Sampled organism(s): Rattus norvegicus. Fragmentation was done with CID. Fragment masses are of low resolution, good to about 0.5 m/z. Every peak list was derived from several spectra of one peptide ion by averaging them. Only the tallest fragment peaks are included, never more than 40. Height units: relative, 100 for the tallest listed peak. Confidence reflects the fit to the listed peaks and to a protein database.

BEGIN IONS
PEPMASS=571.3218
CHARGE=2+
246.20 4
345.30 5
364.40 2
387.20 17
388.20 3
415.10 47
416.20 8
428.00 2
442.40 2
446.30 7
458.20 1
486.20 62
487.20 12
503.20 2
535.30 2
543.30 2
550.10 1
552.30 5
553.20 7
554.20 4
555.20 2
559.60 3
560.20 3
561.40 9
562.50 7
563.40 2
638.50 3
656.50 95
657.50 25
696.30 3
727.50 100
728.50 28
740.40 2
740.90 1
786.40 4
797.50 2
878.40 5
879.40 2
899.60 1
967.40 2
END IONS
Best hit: Q(-17.03)FGVAPLTVAR, 99%
Mods: cyclisation to pyroglutamate on Q1
Chemical formula: C53H84N14O14
Bonds covered: 6 of 10
Residues whose order the peaks leave open: Q1-F2, G3-V4, P6-L7, A10-R11
Peak annotations: y2 at 246.20, y3 at 345.30, a4 at 387.20, b4 at 415.10, b4 iso1 at 416.20, y9++ at 442.40, y4 at 446.30, b5 at 486.20, b5 iso1 at 487.20, y6-H2O at 638.50, y6 at 656.50, y6 iso1 at 657.50, b7 at 696.30, y7 at 727.50, y7 iso1 at 728.50, b8 at 797.50, b9-H2O at 878.40